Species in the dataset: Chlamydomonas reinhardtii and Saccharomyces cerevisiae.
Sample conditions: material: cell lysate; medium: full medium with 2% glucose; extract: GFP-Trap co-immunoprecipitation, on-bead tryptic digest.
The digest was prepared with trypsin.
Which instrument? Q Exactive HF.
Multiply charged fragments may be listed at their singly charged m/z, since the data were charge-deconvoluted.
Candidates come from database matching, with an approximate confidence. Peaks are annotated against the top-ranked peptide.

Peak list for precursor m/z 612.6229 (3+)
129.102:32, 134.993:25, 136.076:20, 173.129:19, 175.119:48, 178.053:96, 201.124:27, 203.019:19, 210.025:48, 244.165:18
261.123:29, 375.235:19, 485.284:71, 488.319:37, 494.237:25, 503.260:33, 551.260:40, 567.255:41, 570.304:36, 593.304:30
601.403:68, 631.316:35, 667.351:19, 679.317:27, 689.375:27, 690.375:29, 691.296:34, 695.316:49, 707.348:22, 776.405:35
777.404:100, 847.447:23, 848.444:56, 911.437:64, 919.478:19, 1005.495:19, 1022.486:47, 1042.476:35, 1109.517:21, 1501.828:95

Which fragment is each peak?
ion	m/z
y1	175.119
y5	567.255
y6	695.316
b4	494.237
b5	593.304
b6	707.348
b8	911.437
b9	1042.476
y5-CH4SO	503.260
y6-CH4SO	631.316
a2	201.124

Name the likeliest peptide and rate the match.
DLQHVNFGMVQGM[Oxidation]STR, high, 98%

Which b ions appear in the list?
b4, b5, b6, b8 and b9.

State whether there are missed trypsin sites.
No missed cleavages.

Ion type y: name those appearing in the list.
y1, y5 and y6.

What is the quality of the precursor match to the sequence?
The error is +0.8 ppm, given a calculated m/z of 612.6224.